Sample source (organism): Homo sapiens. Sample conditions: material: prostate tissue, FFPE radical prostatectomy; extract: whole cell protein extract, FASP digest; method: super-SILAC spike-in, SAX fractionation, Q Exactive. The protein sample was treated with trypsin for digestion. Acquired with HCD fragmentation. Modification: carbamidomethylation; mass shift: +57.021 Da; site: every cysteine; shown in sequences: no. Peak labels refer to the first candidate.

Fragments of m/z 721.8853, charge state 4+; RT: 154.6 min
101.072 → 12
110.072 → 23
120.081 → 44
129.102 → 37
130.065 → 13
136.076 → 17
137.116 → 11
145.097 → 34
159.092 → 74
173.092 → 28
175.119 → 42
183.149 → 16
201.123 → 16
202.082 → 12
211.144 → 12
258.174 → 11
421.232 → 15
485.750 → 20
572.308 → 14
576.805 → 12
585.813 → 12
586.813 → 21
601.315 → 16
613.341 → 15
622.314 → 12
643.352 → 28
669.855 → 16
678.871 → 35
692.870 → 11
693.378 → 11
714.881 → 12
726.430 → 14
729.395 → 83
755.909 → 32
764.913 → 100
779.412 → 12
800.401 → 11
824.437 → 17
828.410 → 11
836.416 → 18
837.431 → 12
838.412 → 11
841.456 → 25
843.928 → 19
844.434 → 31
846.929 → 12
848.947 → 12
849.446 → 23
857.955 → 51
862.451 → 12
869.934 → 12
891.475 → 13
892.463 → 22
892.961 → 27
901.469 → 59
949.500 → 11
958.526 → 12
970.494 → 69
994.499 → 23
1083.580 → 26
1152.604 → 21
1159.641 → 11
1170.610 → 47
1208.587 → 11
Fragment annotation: 175.119 y1 +R, 258.174 y4++ +ALR, 586.813 y10++, 643.352 y11++ +L, 678.871 y12++ +A, 729.395 y13++ +T, 764.913 y14++ +A, 857.955 y15++ +W, 572.308 y15+++, 901.469 y16++ +S, 601.315 y16+++, 201.123 b2 +SL, 613.341 b5 +RQQ, 726.430 b6 +L, 841.456 b7 +D, 421.232 b7++, 970.494 b8 +E, 485.750 b8++, 1083.580 b9 +L, 1170.610 b10 +S, 585.813 b10++, 800.401 b14++, 892.463 b16++ +LA, 755.909 y14-H2O++, 848.947 y15-H2O++, 849.446 y15-NH3++, 892.961 y16-NH3++, 949.500 y17-NH3++, 824.437 b7-NH3, 1152.604 b10-H2O, 576.805 b10-H2O++, 145.097 int AT-CO, 173.092 int AT, 101.072 Q immonium, 159.092 W immonium
Interpretation: SLRQQLDELSWATALAEGERDALRR (prob. 0.99)
Mods: none
Formula: C122H202N40O41
Calculated mass: 2883.4951 Da
Precursor mass error: +5.9 ppm
Backbone bonds with an ion: 15 of 24
Protein: Synemin (SYNM, O15061)
Protein positions: 66-90
Organism: Homo sapiens
Neutral mass: 2883.512 Da
Residues the ladder does not order: S1-L2, R3-Q5, E17-D21, A22-R24